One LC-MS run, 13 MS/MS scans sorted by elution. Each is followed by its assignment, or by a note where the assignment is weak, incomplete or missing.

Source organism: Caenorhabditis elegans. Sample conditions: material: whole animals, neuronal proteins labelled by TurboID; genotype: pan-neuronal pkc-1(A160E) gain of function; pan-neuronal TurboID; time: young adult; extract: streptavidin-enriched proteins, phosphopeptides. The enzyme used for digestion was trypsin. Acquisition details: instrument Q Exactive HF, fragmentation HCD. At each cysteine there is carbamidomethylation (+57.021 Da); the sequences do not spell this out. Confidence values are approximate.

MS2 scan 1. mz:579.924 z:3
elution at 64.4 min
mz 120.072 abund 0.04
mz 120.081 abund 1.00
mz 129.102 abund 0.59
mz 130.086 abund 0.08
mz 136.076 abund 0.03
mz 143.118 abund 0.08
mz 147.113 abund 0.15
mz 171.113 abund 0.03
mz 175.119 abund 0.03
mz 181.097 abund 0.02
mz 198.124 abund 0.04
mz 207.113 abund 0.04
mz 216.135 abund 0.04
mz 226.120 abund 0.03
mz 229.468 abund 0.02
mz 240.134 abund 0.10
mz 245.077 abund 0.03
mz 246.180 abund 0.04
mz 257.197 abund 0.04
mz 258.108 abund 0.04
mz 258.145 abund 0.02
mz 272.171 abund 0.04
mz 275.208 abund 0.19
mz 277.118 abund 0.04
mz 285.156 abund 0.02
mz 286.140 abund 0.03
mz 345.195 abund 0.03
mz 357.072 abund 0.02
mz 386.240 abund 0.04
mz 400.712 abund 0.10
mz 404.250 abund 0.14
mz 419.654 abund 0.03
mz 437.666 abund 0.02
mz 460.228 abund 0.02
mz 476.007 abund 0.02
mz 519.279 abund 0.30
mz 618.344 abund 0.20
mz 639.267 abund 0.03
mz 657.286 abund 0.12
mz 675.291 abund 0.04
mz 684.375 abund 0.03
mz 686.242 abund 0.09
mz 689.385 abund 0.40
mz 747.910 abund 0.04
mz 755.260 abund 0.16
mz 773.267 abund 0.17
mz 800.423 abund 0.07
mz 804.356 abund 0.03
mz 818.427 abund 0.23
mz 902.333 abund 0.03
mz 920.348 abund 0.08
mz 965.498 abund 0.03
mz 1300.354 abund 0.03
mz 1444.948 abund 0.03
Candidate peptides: {"KSS(ph)TSDSFEAVDEKK": "45%", "KSST(ph)SDSFEAVDEKK": "25%", "KSSTS(ph)DSFEAVDEKK": "25%"}
The doubt is over which residue is modified.
From protein: Uncharacterized protein (CELE_R07E5.7, Q21821)
Taxon: Caenorhabditis elegans
Annotation, assuming the first:
- 120.081: Imm-F
- 129.102: y1-H2O
- 130.086: y1-NH3
- 143.118: internal AV-CO
- 147.113: y1
- 171.113: internal AV
- 198.124: b2-H2O
- 216.135: b2
- 240.134: internal EK-H2O
- 245.077: internal DE
- 257.197: y2-H2O
- 258.145: internal EK
- 275.208: y2
- 277.118: internal FE
- 285.156: b3-H3PO4
- 286.140: internal AVD
- 345.195: y6++
- 386.240: y3-H2O
- 400.712: y7-H2O++
- 404.250: y3
- 519.279: y4
- 618.344: y5
- 675.291: b7-H3PO4
- 686.242: b6
- 689.385: y6
- 755.260: b7-H2O
- 773.267: b7
- 800.423: y7-H2O
- 818.427: y7
- 902.333: b8-H2O
- 920.348: b8
- 965.498: y8

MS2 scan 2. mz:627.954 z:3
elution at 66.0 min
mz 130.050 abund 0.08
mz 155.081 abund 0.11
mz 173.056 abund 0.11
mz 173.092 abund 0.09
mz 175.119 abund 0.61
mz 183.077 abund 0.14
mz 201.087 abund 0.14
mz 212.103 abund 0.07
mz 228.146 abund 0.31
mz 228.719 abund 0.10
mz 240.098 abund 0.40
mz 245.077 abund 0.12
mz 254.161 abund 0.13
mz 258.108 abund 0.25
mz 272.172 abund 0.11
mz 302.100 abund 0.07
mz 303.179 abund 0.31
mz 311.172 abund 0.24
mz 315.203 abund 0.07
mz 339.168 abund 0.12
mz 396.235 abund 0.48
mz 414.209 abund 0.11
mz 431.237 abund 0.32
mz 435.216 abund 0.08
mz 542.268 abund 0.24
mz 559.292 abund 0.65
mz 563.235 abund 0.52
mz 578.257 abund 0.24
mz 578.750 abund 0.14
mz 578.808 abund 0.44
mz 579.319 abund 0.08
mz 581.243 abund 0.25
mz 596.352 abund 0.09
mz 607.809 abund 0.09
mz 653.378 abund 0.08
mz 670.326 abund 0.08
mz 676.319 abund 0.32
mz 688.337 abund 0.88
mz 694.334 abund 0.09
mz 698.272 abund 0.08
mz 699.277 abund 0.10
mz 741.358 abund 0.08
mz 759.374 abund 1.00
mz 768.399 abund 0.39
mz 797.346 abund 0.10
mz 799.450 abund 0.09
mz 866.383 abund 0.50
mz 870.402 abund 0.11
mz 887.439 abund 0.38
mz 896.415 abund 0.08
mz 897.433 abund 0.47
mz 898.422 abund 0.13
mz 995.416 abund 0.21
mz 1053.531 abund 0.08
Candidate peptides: {"RAS(ph)VSLGDEQAEQQQR": "99%"}
From protein: IntraMembrane Protease (IMPAS) family (imp-3, A0A0K3AUD2)
Taxon: Caenorhabditis elegans
Annotation:
- 173.056: internal GD
- 173.092: internal AE-CO
- 175.119: y1
- 183.077: internal AE-H2O
- 201.087: internal AE
- 228.146: b2
- 240.098: internal EQ-H2O
- 245.077: internal DE
- 258.108: internal EQ
- 302.100: internal GDE
- 303.179: y2
- 396.235: b4-H3PO4
- 414.209: y3-NH3
- 431.237: y3
- 435.216: y7-H2O++
- 542.268: y4-NH3
- 559.292: y4
- 563.235: b5-H2O
- 581.243: b5
- 596.352: b6-H3PO4
- 653.378: b7-H3PO4
- 670.326: y5-H2O
- 676.319: b6-H2O
- 688.337: y5
- 694.334: b6
- 741.358: y6-H2O
- 759.374: y6
- 768.399: b8-H3PO4
- 866.383: b8
- 870.402: y7-NH3
- 887.439: y7
- 897.433: b9-H3PO4
- 995.416: b9

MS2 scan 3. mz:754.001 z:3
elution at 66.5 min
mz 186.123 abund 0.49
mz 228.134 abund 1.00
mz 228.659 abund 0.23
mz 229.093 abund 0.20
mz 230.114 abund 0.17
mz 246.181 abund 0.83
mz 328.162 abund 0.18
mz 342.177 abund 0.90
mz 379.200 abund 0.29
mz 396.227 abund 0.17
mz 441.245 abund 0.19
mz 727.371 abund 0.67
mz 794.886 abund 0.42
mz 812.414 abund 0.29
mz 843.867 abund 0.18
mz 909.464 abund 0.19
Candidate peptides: {"LNNVST(ph)PSGSLHTSES(ph)KDVK": "20%", "LNNVST(ph)PSGSLHTS(ph)ESKDVK": "20%", "LNNVST(ph)PSGSLHT(ph)SESKDVK": "10%", "LNNVST(ph)PSGS(ph)LHTSESKDVK": "10%"}
The doubt is over which residue is modified.
Annotation, assuming the first:
- 228.134: b2
- 229.093: internal NN
- 246.181: y2
- 328.162: internal NNV
- 342.177: b3
- 441.245: b4
- 727.371: y14-H3PO4++

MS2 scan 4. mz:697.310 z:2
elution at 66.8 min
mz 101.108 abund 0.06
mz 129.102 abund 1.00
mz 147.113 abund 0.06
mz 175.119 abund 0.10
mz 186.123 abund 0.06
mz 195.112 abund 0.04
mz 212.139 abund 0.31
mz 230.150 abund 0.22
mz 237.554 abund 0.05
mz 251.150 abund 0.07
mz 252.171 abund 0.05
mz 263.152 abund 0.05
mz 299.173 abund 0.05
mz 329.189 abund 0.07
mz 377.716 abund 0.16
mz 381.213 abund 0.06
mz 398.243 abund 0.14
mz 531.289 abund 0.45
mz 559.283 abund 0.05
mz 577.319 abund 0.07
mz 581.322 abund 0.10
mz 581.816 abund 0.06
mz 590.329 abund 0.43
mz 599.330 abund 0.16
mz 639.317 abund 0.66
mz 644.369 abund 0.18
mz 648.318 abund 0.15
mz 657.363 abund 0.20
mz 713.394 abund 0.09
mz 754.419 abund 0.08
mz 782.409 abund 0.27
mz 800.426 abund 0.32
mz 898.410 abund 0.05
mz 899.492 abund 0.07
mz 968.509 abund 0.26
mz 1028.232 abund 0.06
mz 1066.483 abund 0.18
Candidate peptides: {"KTS(ph)VSS(ph)LPTSAR": "85%", "KTS(ph)VS(ph)SLPTSAR": "10%"}
The doubt is over which residue is modified.
From protein: Protein unc-33 (unc-33, Q01630)
Taxon: Caenorhabditis elegans
Annotation, assuming the first:
- 101.108: a1
- 175.119: y1
- 212.139: b2-H2O
- 230.150: b2
- 299.173: b3-H3PO4
- 398.243: b4-H3PO4
- 531.289: y5
- 644.369: y6
- 648.318: prec-H3PO4++
- 713.394: y7-H3PO4
- 800.426: y8-H3PO4
- 898.410: y8
- 899.492: y9-H3PO4
- 1066.483: y10-H3PO4

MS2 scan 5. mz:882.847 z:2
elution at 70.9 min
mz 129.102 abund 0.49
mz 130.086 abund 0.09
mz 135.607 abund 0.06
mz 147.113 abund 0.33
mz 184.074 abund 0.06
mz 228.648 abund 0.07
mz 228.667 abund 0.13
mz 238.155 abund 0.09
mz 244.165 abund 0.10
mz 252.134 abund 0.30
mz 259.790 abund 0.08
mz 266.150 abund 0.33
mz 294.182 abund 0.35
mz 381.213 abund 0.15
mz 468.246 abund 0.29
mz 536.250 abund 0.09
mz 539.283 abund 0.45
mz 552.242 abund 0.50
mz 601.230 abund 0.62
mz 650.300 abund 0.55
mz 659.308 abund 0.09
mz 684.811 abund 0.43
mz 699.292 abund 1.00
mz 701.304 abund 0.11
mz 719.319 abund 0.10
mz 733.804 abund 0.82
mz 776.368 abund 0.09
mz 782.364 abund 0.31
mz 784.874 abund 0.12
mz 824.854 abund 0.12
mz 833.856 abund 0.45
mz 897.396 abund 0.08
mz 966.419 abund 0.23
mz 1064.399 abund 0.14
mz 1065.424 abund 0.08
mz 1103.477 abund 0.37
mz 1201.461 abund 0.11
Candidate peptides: {"ISS(ph)PVHS(ph)DAGDASSFK": "98%"}
From protein: AO13 ankyrin (unc-44, Q17343)
Taxon: Caenorhabditis elegans
Annotation:
- 129.102: y1-H2O
- 130.086: y1-NH3
- 147.113: y1
- 294.182: y2
- 381.213: y3
- 468.246: y4
- 539.283: y5
- 552.242: y11-H3PO4++
- 601.230: y11++
- 650.300: y13-H3PO4++
- 699.292: y13++
- 701.304: b6
- 733.804: y14-H3PO4++
- 782.364: y8
- 833.856: prec-H3PO4++
- 897.396: y9
- 966.419: y10-H3PO4
- 1064.399: y10
- 1103.477: y11-H3PO4
- 1201.461: y11

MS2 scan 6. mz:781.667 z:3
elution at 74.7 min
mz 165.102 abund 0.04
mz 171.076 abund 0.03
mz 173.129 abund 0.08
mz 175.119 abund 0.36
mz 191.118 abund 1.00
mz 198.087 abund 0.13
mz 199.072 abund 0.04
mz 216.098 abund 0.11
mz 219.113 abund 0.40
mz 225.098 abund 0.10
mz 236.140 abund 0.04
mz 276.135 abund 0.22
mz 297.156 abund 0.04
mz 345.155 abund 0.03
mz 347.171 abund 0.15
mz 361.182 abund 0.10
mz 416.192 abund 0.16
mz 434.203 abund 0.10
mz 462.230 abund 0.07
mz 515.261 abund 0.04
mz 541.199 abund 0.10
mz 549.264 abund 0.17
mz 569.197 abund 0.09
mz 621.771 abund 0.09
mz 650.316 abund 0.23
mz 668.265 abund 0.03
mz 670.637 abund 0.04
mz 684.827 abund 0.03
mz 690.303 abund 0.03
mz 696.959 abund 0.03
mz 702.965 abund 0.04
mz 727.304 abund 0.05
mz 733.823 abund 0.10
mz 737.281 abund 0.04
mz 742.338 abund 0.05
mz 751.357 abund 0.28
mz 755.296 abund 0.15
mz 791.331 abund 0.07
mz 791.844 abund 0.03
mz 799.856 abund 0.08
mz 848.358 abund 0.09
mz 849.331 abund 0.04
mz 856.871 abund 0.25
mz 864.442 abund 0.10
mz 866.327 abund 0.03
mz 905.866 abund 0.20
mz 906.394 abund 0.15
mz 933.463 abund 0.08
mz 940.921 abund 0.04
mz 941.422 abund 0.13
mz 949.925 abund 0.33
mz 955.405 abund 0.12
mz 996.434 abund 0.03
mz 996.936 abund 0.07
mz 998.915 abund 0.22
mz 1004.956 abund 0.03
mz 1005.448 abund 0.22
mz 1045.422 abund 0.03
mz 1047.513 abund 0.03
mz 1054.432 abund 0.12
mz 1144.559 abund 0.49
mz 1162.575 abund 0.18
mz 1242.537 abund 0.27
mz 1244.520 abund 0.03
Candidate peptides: {"AFQSVNDDSHPNS(ph)LTTSTADR": "99%"}
From protein: Calcium-transporting ATPase (mca-2, O76833)
Taxon: Caenorhabditis elegans
Annotation:
- 175.119: y1
- 191.118: a2
- 198.087: internal QS-H2O
- 216.098: internal QS
- 219.113: b2
- 225.098: internal SH
- 276.135: internal FQ
- 347.171: b3
- 361.182: y3
- 416.192: b4-H2O
- 434.203: b4
- 462.230: y4
- 515.261: b5-H2O
- 549.264: y5
- 621.771: y11++
- 650.316: y6
- 684.827: y13-H3PO4++
- 690.303: y12++
- 733.823: y13++
- 742.338: y14-H3PO4++
- 751.357: y7
- 791.331: y14++
- 799.856: y15-H3PO4++
- 856.871: y16-H3PO4++
- 864.442: y8
- 905.866: y16++
- 933.463: y9-H3PO4
- 949.925: y18-H3PO4++
- 955.405: y17++
- 998.915: y18++
- 1047.513: y10-H3PO4
- 1054.432: y19-NH3++
- 1144.559: y11-H3PO4
- 1242.537: y11

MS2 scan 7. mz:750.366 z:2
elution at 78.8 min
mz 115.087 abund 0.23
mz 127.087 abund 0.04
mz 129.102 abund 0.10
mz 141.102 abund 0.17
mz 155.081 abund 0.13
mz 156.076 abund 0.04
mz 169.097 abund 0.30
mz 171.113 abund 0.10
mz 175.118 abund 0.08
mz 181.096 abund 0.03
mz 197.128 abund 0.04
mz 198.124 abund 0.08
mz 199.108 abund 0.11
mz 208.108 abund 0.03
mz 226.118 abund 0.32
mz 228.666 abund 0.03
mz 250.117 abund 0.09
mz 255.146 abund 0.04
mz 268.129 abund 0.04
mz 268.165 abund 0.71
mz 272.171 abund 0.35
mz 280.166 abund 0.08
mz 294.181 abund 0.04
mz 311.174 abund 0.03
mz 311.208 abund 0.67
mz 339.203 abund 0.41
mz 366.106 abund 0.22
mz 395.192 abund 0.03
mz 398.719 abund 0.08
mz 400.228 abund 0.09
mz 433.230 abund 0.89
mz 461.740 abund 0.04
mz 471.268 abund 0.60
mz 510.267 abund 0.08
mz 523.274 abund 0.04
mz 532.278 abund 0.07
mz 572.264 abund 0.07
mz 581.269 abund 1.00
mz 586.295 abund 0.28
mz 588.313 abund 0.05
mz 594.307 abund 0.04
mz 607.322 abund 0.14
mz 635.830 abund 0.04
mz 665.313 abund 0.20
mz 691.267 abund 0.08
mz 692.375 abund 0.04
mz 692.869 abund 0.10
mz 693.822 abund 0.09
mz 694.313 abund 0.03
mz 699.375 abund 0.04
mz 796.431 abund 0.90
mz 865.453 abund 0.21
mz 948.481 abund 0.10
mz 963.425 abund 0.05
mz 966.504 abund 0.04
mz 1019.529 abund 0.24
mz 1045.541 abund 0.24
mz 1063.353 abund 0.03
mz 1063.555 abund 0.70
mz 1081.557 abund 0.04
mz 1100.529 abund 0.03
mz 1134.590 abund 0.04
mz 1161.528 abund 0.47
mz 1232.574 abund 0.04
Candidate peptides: {"LGPAPTS(ph)PIDAQPR": "99%"}
From protein: Expressed conserved protein (CELE_M01H9.3, Q95ZL3)
Taxon: Caenorhabditis elegans
Annotation:
- 127.087: internal GP-CO
- 141.102: internal PA-CO
- 155.081: internal GP
- 169.097: internal PA
- 171.113: b2
- 175.118: y1
- 181.096: internal PT-H2O
- 198.124: internal QP-CO
- 199.108: internal PT
- 226.118: internal QP
- 255.146: y2-NH3
- 268.165: b3
- 272.171: y2
- 311.208: a4
- 339.203: b4
- 366.106: internal PTS(ph)
- 398.719: y7++
- 400.228: y3
- 433.230: y8-H3PO4++
- 471.268: y4
- 532.278: y10-H3PO4++
- 572.264: y10-H2O++
- 581.269: y10++
- 586.295: y5
- 665.313: y12++
- 691.267: internal PTS(ph)PID
- 693.822: y13++
- 699.375: y6
- 796.431: y7
- 865.453: y8-H3PO4
- 963.425: y8
- 966.504: y9-H3PO4
- 1063.555: y10-H3PO4
- 1134.590: y11-H3PO4
- 1161.528: y10
- 1232.574: y11

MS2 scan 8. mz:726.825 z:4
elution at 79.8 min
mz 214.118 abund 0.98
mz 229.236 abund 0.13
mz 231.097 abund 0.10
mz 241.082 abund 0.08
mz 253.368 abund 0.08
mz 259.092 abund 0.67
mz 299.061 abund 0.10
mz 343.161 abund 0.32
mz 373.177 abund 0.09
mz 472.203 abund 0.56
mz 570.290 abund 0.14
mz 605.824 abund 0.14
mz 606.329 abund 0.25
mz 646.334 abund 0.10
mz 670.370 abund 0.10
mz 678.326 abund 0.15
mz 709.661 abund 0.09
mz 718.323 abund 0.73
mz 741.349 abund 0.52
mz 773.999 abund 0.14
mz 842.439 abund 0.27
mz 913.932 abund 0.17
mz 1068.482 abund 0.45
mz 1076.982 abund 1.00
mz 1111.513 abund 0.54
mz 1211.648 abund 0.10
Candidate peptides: {"NVEEIPS(ph)NDEDDEKGPLTPRPESEK": "85%"}
From protein: BSD domain-containing protein (CELE_Y97E10AR.6, Q965R9)
Taxon: Caenorhabditis elegans
Annotation:
- 214.118: b2
- 343.161: b3
- 472.203: b4
- 605.824: y11++
- 773.999: y20+++
- 842.439: y7
- 913.932: y16++
- 1111.513: y20-H3PO4++

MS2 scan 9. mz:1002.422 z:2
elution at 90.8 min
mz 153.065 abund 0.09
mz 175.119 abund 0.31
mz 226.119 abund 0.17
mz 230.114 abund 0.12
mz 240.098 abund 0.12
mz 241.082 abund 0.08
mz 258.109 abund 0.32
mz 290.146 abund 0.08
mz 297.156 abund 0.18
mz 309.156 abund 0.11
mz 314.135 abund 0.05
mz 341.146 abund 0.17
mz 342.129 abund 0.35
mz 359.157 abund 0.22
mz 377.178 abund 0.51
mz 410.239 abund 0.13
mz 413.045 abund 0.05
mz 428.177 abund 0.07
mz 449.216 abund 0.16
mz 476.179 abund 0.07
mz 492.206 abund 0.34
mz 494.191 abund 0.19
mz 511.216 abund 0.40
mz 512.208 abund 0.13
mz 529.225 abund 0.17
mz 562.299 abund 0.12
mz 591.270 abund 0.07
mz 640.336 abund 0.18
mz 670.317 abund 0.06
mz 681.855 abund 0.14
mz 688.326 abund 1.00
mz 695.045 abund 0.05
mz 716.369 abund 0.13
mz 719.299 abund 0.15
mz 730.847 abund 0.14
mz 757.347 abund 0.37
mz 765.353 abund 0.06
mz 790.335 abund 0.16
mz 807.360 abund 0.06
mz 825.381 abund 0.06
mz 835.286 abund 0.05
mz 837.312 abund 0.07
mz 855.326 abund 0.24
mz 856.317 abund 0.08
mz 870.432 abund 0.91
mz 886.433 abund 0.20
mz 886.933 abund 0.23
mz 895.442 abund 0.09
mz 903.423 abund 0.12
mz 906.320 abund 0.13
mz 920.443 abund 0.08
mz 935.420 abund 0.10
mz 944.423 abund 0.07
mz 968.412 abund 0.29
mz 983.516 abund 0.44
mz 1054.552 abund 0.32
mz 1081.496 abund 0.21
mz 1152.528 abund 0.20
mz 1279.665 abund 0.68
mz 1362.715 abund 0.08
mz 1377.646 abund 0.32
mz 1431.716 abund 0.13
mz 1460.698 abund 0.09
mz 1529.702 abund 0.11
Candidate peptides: {"QETST(ph)PQAILS(ph)PVDSDR": "95%"}
From protein: AO13 ankyrin (unc-44, Q17343)
Taxon: Caenorhabditis elegans
Annotation:
- 175.119: y1
- 226.119: internal PQ
- 230.114: a2
- 240.098: b2-H2O
- 241.082: b2-NH3
- 258.109: b2
- 290.146: y2
- 297.156: internal PQA
- 341.146: b3-H2O
- 342.129: b3-NH3
- 359.157: b3
- 377.178: y3
- 410.239: internal PQAI
- 428.177: b4-H2O
- 492.206: y4
- 529.225: b5-H3PO4
- 591.270: y5
- 640.336: y12-H3PO4++
- 670.317: y6-H2O
- 688.326: y6
- 730.847: y13-H3PO4++
- 757.347: y7-H3PO4
- 825.381: b8-H3PO4
- 835.286: b7-NH3
- 837.312: y7-H2O
- 855.326: y7
- 870.432: y8-H3PO4
- 906.320: b8-NH3
- 968.412: y8
- 983.516: y9-H3PO4
- 1054.552: y10-H3PO4
- 1081.496: y9
- 1152.528: y10
- 1279.665: y12-H3PO4
- 1377.646: y12
- 1529.702: b14-H3PO4

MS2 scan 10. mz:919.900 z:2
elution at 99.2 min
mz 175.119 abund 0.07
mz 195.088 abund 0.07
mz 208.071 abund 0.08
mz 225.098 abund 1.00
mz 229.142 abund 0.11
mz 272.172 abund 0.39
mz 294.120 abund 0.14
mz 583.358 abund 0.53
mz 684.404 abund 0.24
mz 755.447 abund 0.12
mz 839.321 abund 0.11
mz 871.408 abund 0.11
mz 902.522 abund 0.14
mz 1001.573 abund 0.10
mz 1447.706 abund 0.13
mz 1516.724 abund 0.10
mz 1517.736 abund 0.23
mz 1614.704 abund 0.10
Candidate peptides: {"SHS(ph)TDDDVFATPTLPR": "98%"}
From protein: DDB1- and CUL4-associated factor homolog 1 (dcaf-1, Q21106)
Taxon: Caenorhabditis elegans
Annotation:
- 175.119: y1
- 225.098: b2
- 272.172: y2
- 294.120: b3-H3PO4
- 583.358: y5
- 684.404: y6
- 755.447: y7
- 839.321: b8-H3PO4
- 1001.573: y9
- 1447.706: y13
- 1516.724: y14-H3PO4
- 1614.704: y14

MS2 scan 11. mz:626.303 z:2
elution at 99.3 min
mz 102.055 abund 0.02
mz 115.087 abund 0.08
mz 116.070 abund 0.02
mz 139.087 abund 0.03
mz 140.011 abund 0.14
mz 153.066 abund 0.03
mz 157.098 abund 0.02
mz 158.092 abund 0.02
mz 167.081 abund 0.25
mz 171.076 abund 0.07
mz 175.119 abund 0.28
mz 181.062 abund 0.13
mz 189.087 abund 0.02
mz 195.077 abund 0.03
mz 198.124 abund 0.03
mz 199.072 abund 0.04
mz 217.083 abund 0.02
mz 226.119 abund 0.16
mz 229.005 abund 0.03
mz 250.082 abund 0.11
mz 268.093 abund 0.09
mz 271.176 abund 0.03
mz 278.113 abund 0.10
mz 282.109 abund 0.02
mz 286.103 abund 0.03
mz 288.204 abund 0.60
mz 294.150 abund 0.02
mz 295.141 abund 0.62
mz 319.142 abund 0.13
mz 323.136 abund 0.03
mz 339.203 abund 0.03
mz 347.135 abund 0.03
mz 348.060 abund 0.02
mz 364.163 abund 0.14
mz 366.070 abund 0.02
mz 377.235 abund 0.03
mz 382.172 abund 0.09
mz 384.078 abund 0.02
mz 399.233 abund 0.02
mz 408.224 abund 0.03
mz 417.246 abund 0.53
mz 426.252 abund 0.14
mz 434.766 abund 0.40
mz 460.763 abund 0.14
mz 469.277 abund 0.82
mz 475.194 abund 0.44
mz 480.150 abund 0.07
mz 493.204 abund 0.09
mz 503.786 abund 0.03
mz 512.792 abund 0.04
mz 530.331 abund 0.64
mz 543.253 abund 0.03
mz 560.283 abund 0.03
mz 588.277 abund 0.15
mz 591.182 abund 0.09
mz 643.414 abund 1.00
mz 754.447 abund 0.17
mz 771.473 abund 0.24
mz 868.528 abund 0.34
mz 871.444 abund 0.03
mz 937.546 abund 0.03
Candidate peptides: {"ESS(ph)PQLLELR": "99%"}
From protein: histone acetyltransferase (pcaf-1, Q9N3S7)
Taxon: Caenorhabditis elegans
Annotation:
- 102.055: a1
- 158.092: y1-NH3
- 175.119: y1
- 189.087: a2
- 198.124: internal PQ-CO
- 199.072: b2-H2O
- 217.083: b2
- 226.119: internal PQ
- 271.176: y2-NH3
- 286.103: b3-H3PO4
- 288.204: y2
- 339.203: internal PQL
- 366.070: b3-H2O
- 377.235: y6-H2O++
- 384.078: b3
- 399.233: y3-H2O
- 417.246: y3
- 426.252: y7-NH3++
- 434.766: y7++
- 469.277: y8-H3PO4++
- 480.150: internal SS(ph)PQ
- 512.792: y9-H3PO4++
- 530.331: y4
- 591.182: b5-H2O
- 643.414: y5
- 754.447: y6-NH3
- 771.473: y6
- 868.528: y7
- 937.546: y8-H3PO4

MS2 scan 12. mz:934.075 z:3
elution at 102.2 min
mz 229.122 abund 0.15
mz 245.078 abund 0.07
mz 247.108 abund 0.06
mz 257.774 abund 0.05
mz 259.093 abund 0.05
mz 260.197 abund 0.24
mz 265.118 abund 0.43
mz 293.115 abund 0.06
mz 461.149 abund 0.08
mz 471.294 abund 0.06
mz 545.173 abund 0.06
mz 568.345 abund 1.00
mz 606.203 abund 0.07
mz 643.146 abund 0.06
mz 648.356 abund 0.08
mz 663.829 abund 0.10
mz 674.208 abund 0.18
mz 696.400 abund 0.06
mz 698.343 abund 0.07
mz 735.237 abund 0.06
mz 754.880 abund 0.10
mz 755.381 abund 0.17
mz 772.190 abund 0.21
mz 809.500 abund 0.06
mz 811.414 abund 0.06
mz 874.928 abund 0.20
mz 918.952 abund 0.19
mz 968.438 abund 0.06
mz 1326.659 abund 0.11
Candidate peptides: {"EYSDEELAQELS(ph)PSEEHVSTAEIK": "90%"}
From protein: AO13 ankyrin (unc-44, Q17343)
Taxon: Caenorhabditis elegans
Annotation:
- 260.197: y2
- 265.118: a2
- 293.115: b2
- 606.203: b5-H2O
- 648.356: y6
- 663.829: y12++
- 698.343: y13-H3PO4++
- 735.237: b6-H2O
- 754.880: y14-H3PO4++
- 755.381: y14-H3PO4++ 13C
- 918.952: y17-H3PO4++
- 1326.659: y12

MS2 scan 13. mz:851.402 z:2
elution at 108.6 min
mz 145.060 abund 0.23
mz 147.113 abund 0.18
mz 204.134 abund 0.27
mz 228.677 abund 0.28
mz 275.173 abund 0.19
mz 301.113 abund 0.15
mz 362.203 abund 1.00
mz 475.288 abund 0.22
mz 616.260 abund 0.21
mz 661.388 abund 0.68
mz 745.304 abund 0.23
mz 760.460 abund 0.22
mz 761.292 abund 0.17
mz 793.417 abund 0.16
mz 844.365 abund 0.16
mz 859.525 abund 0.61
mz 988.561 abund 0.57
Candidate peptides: {"SGS(ph)SDSLEVVSVISAGK": "35%", "SGSS(ph)DSLEVVSVISAGK": "35%", "SGSSDS(ph)LEVVSVISAGK": "15%", "S(ph)GSSDSLEVVSVISAGK": "10%"}
The doubt is over which residue is modified.
From protein: AO13 ankyrin (unc-44, Q17343)
Taxon: Caenorhabditis elegans
Annotation, assuming the first:
- 145.060: b2
- 147.113: y1
- 204.134: y2
- 275.173: y3
- 301.113: b4-H3PO4
- 362.203: y4
- 475.288: y5
- 616.260: b7-H3PO4
- 661.388: y7
- 745.304: b8-H3PO4
- 760.460: y8
- 844.365: b9-H3PO4
- 859.525: y9
- 988.561: y10